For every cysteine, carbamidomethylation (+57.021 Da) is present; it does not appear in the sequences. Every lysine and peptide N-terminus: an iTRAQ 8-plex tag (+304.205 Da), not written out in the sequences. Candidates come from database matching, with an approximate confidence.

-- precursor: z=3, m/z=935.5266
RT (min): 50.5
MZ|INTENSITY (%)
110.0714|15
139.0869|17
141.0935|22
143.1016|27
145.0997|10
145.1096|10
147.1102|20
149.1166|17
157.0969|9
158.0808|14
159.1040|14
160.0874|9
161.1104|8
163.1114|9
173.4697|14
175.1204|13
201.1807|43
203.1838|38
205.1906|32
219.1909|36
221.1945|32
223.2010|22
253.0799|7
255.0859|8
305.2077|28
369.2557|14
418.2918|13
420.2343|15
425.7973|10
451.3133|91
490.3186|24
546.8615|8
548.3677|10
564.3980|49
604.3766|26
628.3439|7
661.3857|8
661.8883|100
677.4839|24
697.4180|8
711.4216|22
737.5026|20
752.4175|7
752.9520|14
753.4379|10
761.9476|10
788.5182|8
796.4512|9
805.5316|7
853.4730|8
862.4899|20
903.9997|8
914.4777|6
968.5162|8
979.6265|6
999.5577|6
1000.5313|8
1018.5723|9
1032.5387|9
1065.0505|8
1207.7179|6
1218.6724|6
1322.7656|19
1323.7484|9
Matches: {"KLELDDVTSNM[+15.9949]EQIIK": "very high"}
PTMs: oxidation on M11
Chemical formula: C101[13C]21H210N29[15N]3O39S
Explained intensity: 48%
Cleavages seen: 13 of 15
Measured neutral mass: 2803.558 Da
Termini: one end was not made by the enzyme
Order not shown by the fragments: S9-N10, M11-E12
Ion assignments:
y1+: 451.3133
y2+: 564.3980
y3+: 677.4839
y4+: 805.5316
b1+: 737.5026
b1++: 369.2557
b2++: 425.7973
b3+: 979.6265
b3++: 490.3186
b4++: 546.8615
b5+: 1207.7179
b5++: 604.3766
b6+: 1322.7656
b6++: 661.8883
b7++: 711.4216
b8++: 761.9476
b10++: 862.4899
b12++: 1000.5313
y4-NH3+: 788.5182
b8-H2O++: 752.9520
b8-NH3++: 753.4379
b9-H2O++: 796.4512
b10-H2O++: 853.4730
intact tag: 305.2077

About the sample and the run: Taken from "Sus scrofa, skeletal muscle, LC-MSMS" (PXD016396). The sample comes from Sus scrofa domesticus. Sample conditions: run type: fraction series; strain: Duroc x Landrace x Large White crossbred; material: longissimus dorsi skeletal muscle; multiplexed diets: control (1.31% lysine), lysine deficiency (0.83% lysine), lysine rescue, pooled reference; fraction: 10. Digestion enzyme: trypsin. MS instrument: Orbitrap Fusion | fragmentation: HCD.